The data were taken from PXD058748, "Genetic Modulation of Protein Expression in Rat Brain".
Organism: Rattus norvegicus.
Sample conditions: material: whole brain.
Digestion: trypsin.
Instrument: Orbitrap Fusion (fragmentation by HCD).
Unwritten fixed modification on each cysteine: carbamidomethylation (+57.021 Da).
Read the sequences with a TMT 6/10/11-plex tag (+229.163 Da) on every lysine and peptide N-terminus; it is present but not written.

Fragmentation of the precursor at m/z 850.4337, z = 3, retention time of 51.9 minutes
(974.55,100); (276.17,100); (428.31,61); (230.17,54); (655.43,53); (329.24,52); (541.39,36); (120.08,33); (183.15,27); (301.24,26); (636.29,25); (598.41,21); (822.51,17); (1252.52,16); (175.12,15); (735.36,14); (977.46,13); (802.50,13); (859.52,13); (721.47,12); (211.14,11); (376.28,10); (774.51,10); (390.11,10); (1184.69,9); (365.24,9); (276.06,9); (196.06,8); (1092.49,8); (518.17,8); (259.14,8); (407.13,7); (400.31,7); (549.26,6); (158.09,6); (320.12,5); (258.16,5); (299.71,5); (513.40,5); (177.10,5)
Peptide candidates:
* VVIGGFGDPLICDNQVSTGDTR	99%
Theoretical neutral mass: 2548.2794 Da | Precursor error: -0.1 ppm | Bond coverage: 17 of 21 | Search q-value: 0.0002 | Measured neutral mass: 2548.279 Da | Stretches of unproven order: P9-L10, N14-Q15, T18-D20
Identified fragments: 175.12 is y(1) | 276.17 is y(2) | 549.26 is y(5) | 636.29 is y(6) | 735.36 is y(7) | 977.46 is y(9) | 1092.49 is y(10) | 1252.52 is y(11) | 329.24 is b(1) | 428.31 is b(2) | 541.39 is b(3) | 598.41 is b(4) | 655.43 is b(5) | 802.50 is b(6) | 859.52 is b(7) | 974.55 is b(8) | 1184.69 is b(10) | 158.09 is y(1)-17 | 258.16 is y(2)-18 | 259.14 is y(2)-17 | 301.24 is a(1) | 400.31 is a(2) | 513.40 is a(3) | 774.51 is a(6) | 183.15 is internal-PL-28 | 211.14 is internal-PL | 276.06 is internal-CD | 320.12 is internal-FGD | 390.11 is internal-CDN | 518.17 is internal-CDNQ | 120.08 is F immonium | 230.17 is tag ion